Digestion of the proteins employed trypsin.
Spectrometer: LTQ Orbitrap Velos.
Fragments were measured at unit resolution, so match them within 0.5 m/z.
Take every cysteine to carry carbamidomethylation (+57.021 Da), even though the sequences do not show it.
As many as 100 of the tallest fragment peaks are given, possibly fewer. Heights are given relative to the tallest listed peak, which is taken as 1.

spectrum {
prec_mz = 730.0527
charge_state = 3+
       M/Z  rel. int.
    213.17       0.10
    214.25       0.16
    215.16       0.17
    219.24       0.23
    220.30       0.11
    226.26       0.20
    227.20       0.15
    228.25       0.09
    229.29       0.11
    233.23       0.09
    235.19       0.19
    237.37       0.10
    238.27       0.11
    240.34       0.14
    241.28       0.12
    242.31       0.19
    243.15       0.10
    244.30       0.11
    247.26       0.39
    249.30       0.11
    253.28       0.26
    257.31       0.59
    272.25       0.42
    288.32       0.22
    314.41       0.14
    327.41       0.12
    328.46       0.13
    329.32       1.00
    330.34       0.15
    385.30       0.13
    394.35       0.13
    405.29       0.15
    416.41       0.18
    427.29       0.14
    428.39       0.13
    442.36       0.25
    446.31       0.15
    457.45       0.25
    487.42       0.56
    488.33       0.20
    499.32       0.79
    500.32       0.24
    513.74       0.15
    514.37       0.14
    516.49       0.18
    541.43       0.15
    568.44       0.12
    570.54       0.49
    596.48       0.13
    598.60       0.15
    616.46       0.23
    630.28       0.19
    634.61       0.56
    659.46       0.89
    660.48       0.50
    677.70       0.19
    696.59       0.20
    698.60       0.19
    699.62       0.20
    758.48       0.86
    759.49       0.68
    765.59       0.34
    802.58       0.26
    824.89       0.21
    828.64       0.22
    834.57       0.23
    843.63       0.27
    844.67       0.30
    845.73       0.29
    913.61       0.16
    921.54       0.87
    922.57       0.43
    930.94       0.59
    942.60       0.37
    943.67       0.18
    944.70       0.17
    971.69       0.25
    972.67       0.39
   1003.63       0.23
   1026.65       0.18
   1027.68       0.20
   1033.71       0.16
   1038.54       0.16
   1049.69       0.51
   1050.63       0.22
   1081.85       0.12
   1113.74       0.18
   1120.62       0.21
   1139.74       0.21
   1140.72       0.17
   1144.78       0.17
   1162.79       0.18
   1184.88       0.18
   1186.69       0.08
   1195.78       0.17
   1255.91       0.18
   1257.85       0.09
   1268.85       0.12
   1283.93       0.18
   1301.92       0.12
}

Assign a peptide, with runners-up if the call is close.
AIAHPHSQALLQYVCGLGPR (0.99)

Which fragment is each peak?
- y_2, 272.25
- y_3, 329.32
- y_4, 442.36
- y_5, 499.32
- y_6, 659.46
- y_7, 758.48
- y_8, 921.54
- y_9, 1049.69
- b_6++, 314.41
- b_9, 913.61
- b_9++, 457.45
- b_10, 1026.65
- b_11, 1139.74
- b_11++, 570.54
- b_12++, 634.61
- b_14++, 765.59
- b_17++, 930.94
- b_3-H2O, 238.27
- y_5 isotope, 500.32
- y_6 isotope, 660.48
- y_8 isotope, 922.57
- y_9 isotope, 1050.63
- b_11 isotope, 1140.72

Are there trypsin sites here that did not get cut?
No site was missed.

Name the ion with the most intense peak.
The ion at m/z 329.32 is y_3, corresponding to the last 3 residues (GPR), charge 1+.

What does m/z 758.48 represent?
The ion y_7 gives the peak at m/z 758.48; it corresponds to the last 7 residues (VCGLGPR), charge 1+.